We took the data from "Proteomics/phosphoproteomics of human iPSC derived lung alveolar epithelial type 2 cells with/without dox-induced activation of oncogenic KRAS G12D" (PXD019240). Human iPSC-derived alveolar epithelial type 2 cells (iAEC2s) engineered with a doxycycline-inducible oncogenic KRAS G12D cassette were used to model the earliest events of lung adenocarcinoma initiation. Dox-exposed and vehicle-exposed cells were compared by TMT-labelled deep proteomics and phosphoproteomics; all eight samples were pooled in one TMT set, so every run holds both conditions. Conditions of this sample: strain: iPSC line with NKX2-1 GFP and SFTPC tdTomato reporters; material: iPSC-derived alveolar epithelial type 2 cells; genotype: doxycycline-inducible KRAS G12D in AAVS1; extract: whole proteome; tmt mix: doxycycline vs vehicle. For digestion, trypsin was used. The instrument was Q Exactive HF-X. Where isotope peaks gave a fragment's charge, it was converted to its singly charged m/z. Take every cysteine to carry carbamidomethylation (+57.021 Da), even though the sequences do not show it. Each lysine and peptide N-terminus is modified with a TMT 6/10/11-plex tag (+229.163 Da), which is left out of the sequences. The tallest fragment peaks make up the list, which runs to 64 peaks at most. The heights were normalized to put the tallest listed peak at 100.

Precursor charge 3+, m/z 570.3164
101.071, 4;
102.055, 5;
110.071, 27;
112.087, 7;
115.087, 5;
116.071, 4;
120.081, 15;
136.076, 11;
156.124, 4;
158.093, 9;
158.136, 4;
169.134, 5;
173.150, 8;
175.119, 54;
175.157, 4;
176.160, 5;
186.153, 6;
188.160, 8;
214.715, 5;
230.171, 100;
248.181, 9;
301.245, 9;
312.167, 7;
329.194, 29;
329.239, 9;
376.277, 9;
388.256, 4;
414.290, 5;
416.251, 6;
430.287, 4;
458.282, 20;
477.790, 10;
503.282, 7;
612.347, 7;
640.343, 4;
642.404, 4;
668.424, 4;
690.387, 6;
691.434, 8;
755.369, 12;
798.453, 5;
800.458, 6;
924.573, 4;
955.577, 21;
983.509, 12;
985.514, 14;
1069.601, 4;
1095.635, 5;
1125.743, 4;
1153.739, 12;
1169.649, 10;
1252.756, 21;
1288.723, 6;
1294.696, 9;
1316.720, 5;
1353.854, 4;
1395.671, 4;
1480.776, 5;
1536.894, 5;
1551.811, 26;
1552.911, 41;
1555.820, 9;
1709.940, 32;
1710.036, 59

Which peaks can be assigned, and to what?
110.071 H immonium, 112.087 R-NH3 immonium, 120.081 F immonium, 158.093 y1-NH3, 175.119 y1, 230.171 whole tag, 388.256 a1, 416.251 b1, 477.790 y6^2, 503.282 b2, 612.347 a3, 640.343 b3, 755.369 b4, 1069.601 y7, 1169.649 b6, 1288.723 a7, 1316.720 b7

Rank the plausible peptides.
WSHDGKFFAR [99%]

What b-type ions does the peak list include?
b1, b2, b3, b4, b6 and b7.

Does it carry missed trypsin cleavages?
1 altogether: after K6.